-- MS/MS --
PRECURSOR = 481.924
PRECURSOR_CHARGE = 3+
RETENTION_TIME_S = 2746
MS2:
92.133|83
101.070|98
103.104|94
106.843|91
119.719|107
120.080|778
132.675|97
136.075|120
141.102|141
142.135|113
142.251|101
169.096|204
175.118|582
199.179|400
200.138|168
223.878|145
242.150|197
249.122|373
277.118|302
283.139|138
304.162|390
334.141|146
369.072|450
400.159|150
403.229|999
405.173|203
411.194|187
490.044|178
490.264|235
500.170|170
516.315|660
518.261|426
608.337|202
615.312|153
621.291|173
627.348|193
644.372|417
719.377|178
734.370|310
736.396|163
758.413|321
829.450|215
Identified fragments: 101.070 is Imm-Q, 120.080 is Imm-F, 141.102 is int. PA-28, 169.096 is int. PA, 175.118 is y(1), 242.150 is int. QL, 249.122 is a(2), 277.118 is b(2), 283.139 is int. PAN, 304.162 is y(2), 334.141 is b(3), 403.229 is y(3), 405.173 is b(4), 490.264 is a(5), 516.315 is y(4), 518.261 is b(5), 615.312 is b(6), 627.348 is y(5)-17, 644.372 is y(5), 758.413 is y(6), 829.450 is y(7)
Top hit: FEGALPANQLVER
Estimated confidence: confident, 99%
Modified residues: none | Share of listed intensity explained: 66% | Bond coverage: 11 of 12

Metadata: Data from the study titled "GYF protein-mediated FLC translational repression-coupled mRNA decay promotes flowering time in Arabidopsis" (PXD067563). Sample origin: Arabidopsis thaliana. The sample: material: seedlings; time: 1 week old; genotype: wild type; treatment: GFP-Trap pull-down; extract: GFP-Trap immunoprecipitate, on-bead digest. For digestion, trypsin was used. MS2 spectra: HCD, acquired on Orbitrap Eclipse.